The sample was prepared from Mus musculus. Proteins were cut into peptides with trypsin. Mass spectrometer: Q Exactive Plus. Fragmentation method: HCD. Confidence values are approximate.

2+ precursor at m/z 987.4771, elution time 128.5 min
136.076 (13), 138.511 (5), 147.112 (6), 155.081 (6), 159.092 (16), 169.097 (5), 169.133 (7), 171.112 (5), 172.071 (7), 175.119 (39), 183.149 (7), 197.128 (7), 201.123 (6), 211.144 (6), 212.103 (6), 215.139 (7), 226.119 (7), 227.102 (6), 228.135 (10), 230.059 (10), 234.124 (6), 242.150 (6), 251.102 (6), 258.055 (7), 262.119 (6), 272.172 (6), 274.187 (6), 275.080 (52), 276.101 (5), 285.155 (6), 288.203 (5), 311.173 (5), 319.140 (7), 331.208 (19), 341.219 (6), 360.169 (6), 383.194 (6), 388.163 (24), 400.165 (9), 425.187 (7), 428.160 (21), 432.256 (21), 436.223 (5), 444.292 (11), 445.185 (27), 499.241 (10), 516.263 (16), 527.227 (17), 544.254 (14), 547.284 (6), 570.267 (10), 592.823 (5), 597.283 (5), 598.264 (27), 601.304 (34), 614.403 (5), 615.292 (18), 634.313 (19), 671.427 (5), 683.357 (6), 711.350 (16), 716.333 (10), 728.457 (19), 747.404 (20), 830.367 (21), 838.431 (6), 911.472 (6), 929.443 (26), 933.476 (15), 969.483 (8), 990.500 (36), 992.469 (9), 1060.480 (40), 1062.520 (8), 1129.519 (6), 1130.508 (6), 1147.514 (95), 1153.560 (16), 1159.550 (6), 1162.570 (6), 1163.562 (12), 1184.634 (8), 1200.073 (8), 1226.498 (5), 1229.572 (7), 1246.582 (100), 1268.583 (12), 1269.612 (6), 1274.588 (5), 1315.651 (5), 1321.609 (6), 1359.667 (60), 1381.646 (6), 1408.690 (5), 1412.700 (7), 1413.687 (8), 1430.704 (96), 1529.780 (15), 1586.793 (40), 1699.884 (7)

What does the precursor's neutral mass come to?
The neutral mass is 1972.940 Da, from (m/z − 1.00728) × 2.

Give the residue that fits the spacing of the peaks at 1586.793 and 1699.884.
The observed gap, 113.091, agrees with the residue mass of leucine or isoleucine (L/I), 113.084.

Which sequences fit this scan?
  C[+57.0215]NLGVAIVSMVNN[+0.9840]STTHR, very high, 98%

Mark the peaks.
171.11 = internal-LG, 175.12 = y1, 228.14 = internal-NL, 258.06 = b2-17, 275.08 = b2, 285.16 = internal-NLG, 341.22 = internal-LGVA, 360.17 = a3, 388.16 = b3, 428.16 = b4-17, 445.19 = b4, 516.26 = a5, 527.23 = b5-17, 544.25 = b5, 597.28 = b6-18, 598.26 = b6-17, 601.30 = y5, 615.29 = b6, 711.35 = b7-17, 716.33 = y6, 830.37 = y7, 929.44 = y8, 1060.48 = y9, 1147.51 = y10, 1246.58 = y11, 1359.67 = y12, 1412.70 = y13-18, 1413.69 = y13-17, 1430.70 = y13, 1529.78 = y14, 1586.79 = y15, 1699.88 = y16

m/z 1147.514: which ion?
m/z 1147.514 is identified as y10, representing the last 10 residues (SMVNNSTTHR), charge 1+.